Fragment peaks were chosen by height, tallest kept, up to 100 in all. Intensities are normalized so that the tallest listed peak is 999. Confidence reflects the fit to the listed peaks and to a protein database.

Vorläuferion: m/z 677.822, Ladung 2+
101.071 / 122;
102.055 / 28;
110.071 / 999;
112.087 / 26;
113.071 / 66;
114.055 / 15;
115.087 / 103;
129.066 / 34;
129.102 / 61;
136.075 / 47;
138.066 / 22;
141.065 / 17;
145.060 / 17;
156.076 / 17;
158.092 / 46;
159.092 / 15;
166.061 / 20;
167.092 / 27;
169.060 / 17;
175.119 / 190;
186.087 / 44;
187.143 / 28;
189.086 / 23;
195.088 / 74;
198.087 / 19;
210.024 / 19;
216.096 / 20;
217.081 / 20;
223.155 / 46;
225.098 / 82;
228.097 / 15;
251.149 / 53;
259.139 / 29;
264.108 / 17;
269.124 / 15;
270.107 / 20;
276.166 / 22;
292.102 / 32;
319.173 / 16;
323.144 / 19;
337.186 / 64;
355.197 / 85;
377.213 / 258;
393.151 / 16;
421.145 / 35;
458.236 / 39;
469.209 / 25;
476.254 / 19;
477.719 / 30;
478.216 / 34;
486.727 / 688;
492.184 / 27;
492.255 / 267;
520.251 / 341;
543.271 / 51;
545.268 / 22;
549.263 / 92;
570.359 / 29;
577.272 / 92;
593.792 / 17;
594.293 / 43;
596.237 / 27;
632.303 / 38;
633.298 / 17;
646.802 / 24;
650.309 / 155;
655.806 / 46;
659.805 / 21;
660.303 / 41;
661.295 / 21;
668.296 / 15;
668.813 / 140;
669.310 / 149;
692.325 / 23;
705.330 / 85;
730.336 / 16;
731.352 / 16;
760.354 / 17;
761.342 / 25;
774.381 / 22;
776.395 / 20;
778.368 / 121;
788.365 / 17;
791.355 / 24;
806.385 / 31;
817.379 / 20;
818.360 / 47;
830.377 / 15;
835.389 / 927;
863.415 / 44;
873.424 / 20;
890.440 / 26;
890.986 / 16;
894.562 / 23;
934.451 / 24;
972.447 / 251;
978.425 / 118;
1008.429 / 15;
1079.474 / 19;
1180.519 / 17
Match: (pyro)-QGTIHGQTGDTTR
Conf.: confident, 99%
Alternatives: none
Formula: C54H87N19O22 | Monoisotopic mass: 1353.6273 Da | Backbone bonds with an ion: 10 of 12 | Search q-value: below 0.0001 | Protein match: Filaggrin-2 (FLG2, Q5D862) | Protein's organism: Homo sapiens | Precursor neutral mass: 1353.629 Da | Order not fixed by the main ion series: Q1-G2, G9-D10
What each peak is:
immonium Q: 101.071
immonium H: 110.071
immonium R-NH3: 112.087
a2: 141.065
y1-NH3: 158.092
internal-HG-CO: 167.092
b2: 169.060
y1: 175.119
internal-GQ: 186.087
internal-DT-CO: 189.086
internal-HG: 195.088
internal-DT: 217.081
internal-IH-CO: 223.155
internal-IH: 251.149
y2-NH3: 259.139
b3: 270.107
y2: 276.166
internal-HGQ: 323.144
y3: 377.213
y9-H2O^2+: 477.719
y9-NH3^2+: 478.216
y9^2+: 486.727
a5: 492.255
b5: 520.251
y10^2+: 543.271
y5: 549.263
b6: 577.272
y11^2+: 593.792
y6-H2O: 632.303
y6: 650.309
precursor-H2O^2+: 668.813
precursor-NH3^2+: 669.310
b7: 705.330
y7-H2O: 760.354
y7-NH3: 761.342
y7: 778.368
b8-H2O: 788.365
y8-H2O: 817.379
y8-NH3: 818.360
y8: 835.389
y9: 972.447
b10: 978.425
b11: 1079.474
b12: 1180.519

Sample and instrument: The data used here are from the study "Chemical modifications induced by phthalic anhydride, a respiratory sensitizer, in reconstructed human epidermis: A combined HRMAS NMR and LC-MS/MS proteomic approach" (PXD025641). The material is from Homo sapiens. Conditions of this sample: material: reconstructed human epidermis. Cleavage enzyme: trypsin. Note that the instrument was Q Exactive HF.